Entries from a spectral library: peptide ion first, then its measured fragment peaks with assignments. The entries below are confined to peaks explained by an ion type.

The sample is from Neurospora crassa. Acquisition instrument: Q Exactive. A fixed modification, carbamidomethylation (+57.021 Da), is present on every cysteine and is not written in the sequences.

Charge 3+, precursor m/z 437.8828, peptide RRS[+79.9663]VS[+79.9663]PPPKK
mass=112.088, height=11.8 = imm(R-NH3)
mass=129.103, height=100.0 = y1-H2O
mass=130.087, height=48.5 = y1-NH3
mass=147.113, height=41.1 = y1
mass=157.109, height=6.3 = b2(2+)
mass=191.619, height=12.0 = b3-H3PO4(2+)
mass=240.608, height=8.2 = b3(2+)
mass=241.155, height=7.6 = b4-H3PO4(2+)
mass=323.208, height=12.2 = PPK internal
mass=324.653, height=38.2 = b5-H3PO4(2+)
mass=373.182, height=8.7 = b6-H3PO4(2+)
mass=420.260, height=6.2 = PPPK internal
mass=469.315, height=9.1 = y4
mass=566.368, height=8.1 = y5
mass=648.300, height=8.1 = b5-H3PO4
Reliability: almost certain